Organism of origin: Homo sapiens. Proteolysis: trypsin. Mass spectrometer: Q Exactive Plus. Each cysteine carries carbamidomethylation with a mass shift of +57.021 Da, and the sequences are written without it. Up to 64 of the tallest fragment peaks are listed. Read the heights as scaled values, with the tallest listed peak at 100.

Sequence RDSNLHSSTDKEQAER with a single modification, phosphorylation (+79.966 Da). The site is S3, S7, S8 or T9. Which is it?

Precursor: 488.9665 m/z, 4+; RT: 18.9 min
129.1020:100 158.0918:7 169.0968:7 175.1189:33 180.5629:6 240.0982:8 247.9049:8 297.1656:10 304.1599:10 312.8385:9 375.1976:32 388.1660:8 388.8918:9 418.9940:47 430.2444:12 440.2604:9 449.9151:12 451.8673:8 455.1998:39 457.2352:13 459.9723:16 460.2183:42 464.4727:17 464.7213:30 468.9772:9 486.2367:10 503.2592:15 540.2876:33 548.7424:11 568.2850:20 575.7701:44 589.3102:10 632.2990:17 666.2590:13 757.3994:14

Site = S3; peptide = RDS[Phospho]NLHSSTDKEQAER. There is a fit between y10++ at 575.7701 and b5 at 666.2590 and S3, and none between y10++ at 575.7701 and b5 at 666.2590 and S7. y10++ at 575.7701 and b5 at 666.2590 will fit S3 but will not fit S8. y10++ at 575.7701 and b5 at 666.2590 will fit S3 but will not fit T9.

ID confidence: 99%
Matched peaks: y1-NH3 158.0918; y1 175.1189; y2 304.1599; y3 375.1976; b4-H3PO4 455.1998; p-H3PO4++++ 464.4727; p-H3PO4++++ M+1 464.7213; y4 503.2592; b5-H3PO4 568.2850; y10++ 575.7701; y5 632.2990; b5 666.2590